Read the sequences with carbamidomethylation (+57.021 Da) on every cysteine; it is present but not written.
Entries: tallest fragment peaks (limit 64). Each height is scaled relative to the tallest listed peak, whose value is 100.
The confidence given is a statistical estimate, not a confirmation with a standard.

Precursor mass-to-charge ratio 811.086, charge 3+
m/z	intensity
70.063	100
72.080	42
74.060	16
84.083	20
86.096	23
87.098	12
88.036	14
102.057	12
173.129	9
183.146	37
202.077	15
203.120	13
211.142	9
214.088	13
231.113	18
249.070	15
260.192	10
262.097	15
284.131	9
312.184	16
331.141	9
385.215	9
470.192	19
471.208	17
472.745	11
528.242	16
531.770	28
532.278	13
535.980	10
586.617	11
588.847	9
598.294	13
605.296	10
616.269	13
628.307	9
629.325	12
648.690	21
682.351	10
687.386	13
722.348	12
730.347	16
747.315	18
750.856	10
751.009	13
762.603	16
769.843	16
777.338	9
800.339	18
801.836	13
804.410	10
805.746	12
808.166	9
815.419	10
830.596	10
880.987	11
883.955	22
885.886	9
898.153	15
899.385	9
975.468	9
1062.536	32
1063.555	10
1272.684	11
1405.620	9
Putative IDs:
  MVEGAQLETVTPIPYDVVNDLK | favoured
Precursor neutral mass: 2430.236 Da
Peak labels:
| m/z | ion |
|---|---|
| 70.063 | immonium P |
| 72.080 | immonium V |
| 74.060 | y1++ |
| 86.096 | immonium L/I |
| 203.120 | a2 |
| 231.113 | b2 |
| 260.192 | y2 |
| 531.770 | y9++ |
| 616.269 | b6 |
| 687.386 | y6 |
| 1062.536 | y9 |
| 1272.684 | y11 |

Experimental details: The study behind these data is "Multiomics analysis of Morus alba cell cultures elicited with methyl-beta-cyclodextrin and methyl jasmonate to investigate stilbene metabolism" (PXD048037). This sample is of Morus alba origin. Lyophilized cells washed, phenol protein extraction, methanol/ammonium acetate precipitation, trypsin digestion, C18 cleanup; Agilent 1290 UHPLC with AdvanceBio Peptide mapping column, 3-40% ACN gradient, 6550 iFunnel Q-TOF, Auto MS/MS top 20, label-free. Recorded for this sample: material: suspension culture cells; extract: total protein, phenol extraction, tryptic digest. The protease here was trypsin. Instrument and fragmentation method: 6550 iFunnel Q-TOF LC/MS, CID.